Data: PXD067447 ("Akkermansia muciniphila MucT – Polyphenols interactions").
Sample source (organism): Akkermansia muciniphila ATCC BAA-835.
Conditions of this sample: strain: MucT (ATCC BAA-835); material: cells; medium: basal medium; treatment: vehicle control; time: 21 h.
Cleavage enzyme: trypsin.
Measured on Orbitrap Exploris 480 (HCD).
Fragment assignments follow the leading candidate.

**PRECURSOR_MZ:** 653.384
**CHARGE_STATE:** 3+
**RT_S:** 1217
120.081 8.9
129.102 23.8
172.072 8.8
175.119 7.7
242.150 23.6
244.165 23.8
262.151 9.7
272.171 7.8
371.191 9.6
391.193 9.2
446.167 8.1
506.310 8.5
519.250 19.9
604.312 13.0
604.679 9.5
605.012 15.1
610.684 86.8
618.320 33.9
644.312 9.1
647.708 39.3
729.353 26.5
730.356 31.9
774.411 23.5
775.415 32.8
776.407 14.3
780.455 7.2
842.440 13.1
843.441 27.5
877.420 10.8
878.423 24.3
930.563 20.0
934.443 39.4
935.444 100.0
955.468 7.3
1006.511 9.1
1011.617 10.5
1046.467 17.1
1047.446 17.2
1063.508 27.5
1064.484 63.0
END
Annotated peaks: 129.10 -> y1-18, 647.71 -> prec-17^3, 780.46 -> y15^2
Assignment: RIEARPTAAALYGTALRK
Estimated confidence: 60%
Apparently also in the isolation window: AGLEGCGVVQESR, 2+, precursor 652.82. Ions: 175.12 -> y1, 242.15 -> b3, 262.15 -> y2, 371.19 -> b4, 391.19 -> y3, 519.25 -> y4, 618.32 -> y5, 774.41 -> y7, 877.42 -> y8, 934.44 -> y9